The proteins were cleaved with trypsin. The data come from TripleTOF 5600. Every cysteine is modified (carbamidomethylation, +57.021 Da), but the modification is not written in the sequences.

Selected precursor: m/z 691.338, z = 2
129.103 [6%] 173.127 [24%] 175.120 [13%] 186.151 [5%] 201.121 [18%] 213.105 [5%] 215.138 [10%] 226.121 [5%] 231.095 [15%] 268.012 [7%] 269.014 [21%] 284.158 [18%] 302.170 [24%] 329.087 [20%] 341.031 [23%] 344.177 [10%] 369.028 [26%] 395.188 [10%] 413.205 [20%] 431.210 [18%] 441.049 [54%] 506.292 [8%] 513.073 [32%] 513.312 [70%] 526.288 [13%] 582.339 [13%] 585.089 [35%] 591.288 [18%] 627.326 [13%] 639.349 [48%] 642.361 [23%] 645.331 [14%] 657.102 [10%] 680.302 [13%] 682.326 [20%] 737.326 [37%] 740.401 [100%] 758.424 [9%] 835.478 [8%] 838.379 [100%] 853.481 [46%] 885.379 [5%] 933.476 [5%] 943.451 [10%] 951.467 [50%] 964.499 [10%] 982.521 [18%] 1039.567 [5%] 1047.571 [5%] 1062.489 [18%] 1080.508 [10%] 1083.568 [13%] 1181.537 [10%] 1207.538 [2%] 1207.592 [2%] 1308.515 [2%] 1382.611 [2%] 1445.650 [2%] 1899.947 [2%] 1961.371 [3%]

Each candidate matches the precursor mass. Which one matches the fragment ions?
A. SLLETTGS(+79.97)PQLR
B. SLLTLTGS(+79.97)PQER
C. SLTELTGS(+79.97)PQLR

Select C (SLTELTGS(+79.97)PQLR).

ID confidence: 99%
What each peak is: 173.127 a2, 175.120 y1, 201.121 b2, 215.138 int LT, 231.095 int TE, 284.158 b3-H2O, 302.170 b3, 344.177 int LTE, 413.205 b4-H2O, 431.210 b4, 513.312 y4, 526.288 b5-H2O, 582.339 y5-H3PO4, 591.288 y10^2, 627.326 b6-H2O, 639.349 y6-H3PO4, 642.361 precursor-H3PO4^2, 680.302 y5, 682.326 precursor-H2O^2, 737.326 y6, 740.401 y7-H3PO4, 838.379 y7, 853.481 y8-H3PO4, 951.467 y8, 982.521 y9-H3PO4, 1062.489 y9-H2O, 1080.508 y9, 1083.568 y10-H3PO4, 1181.537 y10, 1207.538 b11